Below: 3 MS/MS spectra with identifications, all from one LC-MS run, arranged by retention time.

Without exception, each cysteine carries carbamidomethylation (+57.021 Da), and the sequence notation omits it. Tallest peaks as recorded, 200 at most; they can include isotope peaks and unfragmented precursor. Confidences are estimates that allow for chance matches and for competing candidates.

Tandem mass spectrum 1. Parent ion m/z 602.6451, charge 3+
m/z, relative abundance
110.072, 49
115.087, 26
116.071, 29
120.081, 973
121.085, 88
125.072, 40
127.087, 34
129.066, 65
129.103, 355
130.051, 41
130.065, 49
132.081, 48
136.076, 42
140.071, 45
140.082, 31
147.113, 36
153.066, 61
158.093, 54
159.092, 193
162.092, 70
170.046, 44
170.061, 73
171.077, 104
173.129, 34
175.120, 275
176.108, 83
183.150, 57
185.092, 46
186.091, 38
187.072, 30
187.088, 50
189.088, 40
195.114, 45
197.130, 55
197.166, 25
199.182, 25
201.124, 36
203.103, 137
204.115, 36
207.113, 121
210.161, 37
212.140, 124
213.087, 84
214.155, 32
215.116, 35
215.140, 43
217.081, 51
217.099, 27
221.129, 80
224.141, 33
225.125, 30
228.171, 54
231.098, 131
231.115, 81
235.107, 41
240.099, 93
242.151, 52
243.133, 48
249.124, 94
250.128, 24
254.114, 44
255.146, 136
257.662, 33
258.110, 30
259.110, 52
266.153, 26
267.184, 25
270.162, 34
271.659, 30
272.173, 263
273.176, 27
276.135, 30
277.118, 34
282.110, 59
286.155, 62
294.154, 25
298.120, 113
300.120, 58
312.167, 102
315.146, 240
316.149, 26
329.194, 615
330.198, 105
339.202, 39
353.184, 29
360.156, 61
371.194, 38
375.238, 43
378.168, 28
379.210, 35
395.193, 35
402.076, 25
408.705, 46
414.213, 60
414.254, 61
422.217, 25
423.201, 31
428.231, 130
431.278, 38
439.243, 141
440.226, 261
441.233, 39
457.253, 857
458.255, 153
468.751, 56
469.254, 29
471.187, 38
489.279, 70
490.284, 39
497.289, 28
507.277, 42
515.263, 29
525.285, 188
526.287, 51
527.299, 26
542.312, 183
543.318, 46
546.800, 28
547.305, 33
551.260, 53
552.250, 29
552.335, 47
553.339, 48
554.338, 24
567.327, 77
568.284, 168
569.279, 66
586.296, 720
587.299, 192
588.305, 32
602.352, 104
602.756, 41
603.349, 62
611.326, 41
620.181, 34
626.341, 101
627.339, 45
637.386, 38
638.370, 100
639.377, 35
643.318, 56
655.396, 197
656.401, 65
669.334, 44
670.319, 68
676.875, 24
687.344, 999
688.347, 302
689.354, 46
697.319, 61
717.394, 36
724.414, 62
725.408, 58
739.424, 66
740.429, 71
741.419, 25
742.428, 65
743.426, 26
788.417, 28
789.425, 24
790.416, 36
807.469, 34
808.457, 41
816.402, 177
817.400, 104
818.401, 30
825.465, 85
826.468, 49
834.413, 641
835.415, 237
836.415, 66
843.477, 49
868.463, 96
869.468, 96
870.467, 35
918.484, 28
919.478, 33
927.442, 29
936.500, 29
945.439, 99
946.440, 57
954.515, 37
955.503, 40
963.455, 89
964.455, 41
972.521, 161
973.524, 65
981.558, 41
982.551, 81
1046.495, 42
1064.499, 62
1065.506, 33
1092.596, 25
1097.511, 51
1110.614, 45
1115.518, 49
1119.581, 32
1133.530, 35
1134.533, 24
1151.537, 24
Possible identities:
- KVWQLSTEFTEQGPR | 99%
Calculated monoisotopic mass: 1804.9108 Da | Precursor error: +1.5 ppm
Ion assignments:
- 120.081: imm(F)
- 121.085: imm(F) isotope
- 158.093: y1-NH3
- 159.092: imm(W)
- 171.077: internal ST-H2O
- 173.129: internal LS-CO
- 175.120: y1
- 189.088: internal ST
- 201.124: internal LS
- 203.103: internal TE-CO
- 210.161: b2-H2O
- 213.087: internal TE-H2O
- 214.155: internal QL-CO
- 221.129: internal FT-CO
- 228.171: b2
- 231.098: internal TE
- 231.115: internal FT-H2O
- 240.099: internal EQ-H2O
- 242.151: internal QL
- 249.124: internal FT
- 250.128: internal FT isotope
- 255.146: y2-NH3
- 258.110: internal EQ
- 259.110: internal EF-H2O
- 271.659: b4(2+)
- 272.173: y2
- 273.176: y2 isotope
- 277.118: internal EF
- 286.155: internal VW
- 312.167: y3-NH3
- 315.146: internal WQ
- 316.149: internal WQ isotope
- 329.194: y3
- 330.198: y3 isotope
- 360.156: internal TEF-H2O
- 378.168: internal TEF
- 408.705: y7-H2O(2+)
- 414.213: internal VWQ
- 414.254: b3
- 428.231: internal WQL
- 439.243: y4-H2O
- 440.226: y4-NH3
- 441.233: y4-NH3 isotope
- 457.253: y4
- 458.255: y4 isotope
- 515.263: internal WQLS
- 525.285: b4-NH3
- 526.287: b4-NH3 isotope
- 527.299: internal VWQL
- 542.312: b4
- 543.318: b4 isotope
- 568.284: y5-H2O
- 586.296: y5
- 587.299: y5 isotope
- 588.305: y5 2nd isotope
- 637.386: b5-H2O
- 638.370: b5-NH3
- 639.377: b5-NH3 isotope
- 655.396: b5
- 656.401: b5 isotope
- 669.334: y6-H2O
- 670.319: y6-NH3
- 687.344: y6
- 688.347: y6 isotope
- 689.354: y6 2nd isotope
- 724.414: b6-H2O
- 742.428: b6
- 743.426: b6 isotope
- 816.402: b14(2+)
- 825.465: b7-H2O
- 826.468: b7-H2O isotope
- 834.413: y7
- 835.415: y7 isotope
- 836.415: y7 2nd isotope
- 843.477: b7
- 945.439: y8-H2O
- 946.440: y8-H2O isotope
- 954.515: b8-H2O
- 963.455: y8
- 964.455: y8 isotope
- 972.521: b8
- 973.524: b8 isotope
- 1046.495: y9-H2O
- 1064.499: y9
- 1065.506: y9 isotope
- 1119.581: b9
- 1133.530: y10-H2O
- 1134.533: y10-H2O isotope
- 1151.537: y10

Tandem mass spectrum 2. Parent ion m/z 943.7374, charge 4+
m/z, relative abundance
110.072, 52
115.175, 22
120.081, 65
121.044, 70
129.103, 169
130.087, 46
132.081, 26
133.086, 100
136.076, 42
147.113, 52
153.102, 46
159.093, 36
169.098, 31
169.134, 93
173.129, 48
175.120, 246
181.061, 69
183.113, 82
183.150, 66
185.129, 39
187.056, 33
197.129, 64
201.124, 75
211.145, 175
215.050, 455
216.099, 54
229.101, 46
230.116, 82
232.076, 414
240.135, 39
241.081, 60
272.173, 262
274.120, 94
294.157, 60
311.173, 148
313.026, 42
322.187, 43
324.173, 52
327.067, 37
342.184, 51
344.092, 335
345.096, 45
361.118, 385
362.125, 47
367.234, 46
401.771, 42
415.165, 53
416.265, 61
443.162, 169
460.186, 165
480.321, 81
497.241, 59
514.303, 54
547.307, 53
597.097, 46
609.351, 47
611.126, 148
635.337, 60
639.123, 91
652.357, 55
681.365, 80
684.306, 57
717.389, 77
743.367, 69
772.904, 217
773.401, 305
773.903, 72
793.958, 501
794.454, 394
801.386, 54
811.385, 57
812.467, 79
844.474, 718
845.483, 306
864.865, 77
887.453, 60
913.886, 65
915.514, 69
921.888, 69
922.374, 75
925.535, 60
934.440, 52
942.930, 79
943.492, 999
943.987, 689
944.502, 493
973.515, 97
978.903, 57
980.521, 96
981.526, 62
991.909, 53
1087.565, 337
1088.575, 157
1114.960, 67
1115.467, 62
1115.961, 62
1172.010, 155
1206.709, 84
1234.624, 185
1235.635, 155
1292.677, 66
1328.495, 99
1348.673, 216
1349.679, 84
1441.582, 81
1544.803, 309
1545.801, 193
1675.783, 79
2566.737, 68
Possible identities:
- [Acetyl]-LWSIMKNCIGRELSRIPMPVNFNEPLSMLQR | 90%
Calculated monoisotopic mass: 3770.9245 Da | Precursor error: -1.1 ppm
Ion assignments:
- 120.081: imm(F)
- 159.093: imm(W)
- 175.120: y1
- 311.173: internal PVN
- 324.173: b2-H2O
- 342.184: b2
- 416.265: y3
- 547.307: y4
- 681.365: y17(3+)
- 772.904: y13(2+)
- 773.401: y13(2+) isotope
- 773.903: y13(2+) 2nd isotope
- 844.474: y7
- 845.483: y7 isotope
- 973.515: y8
- 1087.565: y9
- 1088.575: y9 isotope
- 1234.624: y10
- 1235.635: y10 isotope
- 1292.677: y22(2+)
- 1348.673: y11
- 1349.679: y11 isotope
- 1544.803: y13
- 1545.801: y13 isotope

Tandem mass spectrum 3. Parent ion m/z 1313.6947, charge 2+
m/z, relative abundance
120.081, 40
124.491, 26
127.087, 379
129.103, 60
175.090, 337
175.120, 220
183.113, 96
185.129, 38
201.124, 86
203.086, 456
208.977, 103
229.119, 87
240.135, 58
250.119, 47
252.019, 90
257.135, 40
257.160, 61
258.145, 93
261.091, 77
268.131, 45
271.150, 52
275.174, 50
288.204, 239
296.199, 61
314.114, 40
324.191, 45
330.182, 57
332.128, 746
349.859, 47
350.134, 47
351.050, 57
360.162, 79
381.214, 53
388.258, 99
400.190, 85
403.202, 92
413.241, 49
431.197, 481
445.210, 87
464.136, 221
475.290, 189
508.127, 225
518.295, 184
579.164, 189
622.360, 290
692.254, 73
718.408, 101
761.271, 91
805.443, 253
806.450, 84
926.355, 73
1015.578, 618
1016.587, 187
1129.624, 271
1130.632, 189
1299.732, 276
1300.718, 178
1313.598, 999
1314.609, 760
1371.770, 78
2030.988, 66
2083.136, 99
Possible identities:
- AMEVIPSTLAENAGLNPISTVTELR | 99%
Calculated monoisotopic mass: 2625.3684 Da | Precursor error: +2.5 ppm
Ion assignments:
- 175.090: a2
- 175.120: y1
- 183.113: internal IS-H2O
- 185.129: internal LA
- 201.124: internal IS
- 203.086: b2
- 229.119: internal EV
- 261.091: internal ME
- 288.204: y2
- 314.114: b3-H2O
- 332.128: b3
- 360.162: internal MEV
- 403.202: a4
- 431.197: b4
- 518.295: y4
- 718.408: y6
- 805.443: y7
- 806.450: y7 isotope
- 1015.578: y9
- 1016.587: y9 isotope
- 1129.624: y10
- 1130.632: y10 isotope
- 1299.732: y12

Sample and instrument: Species: Homo sapiens. For these spectra the fragmentation method was HCD.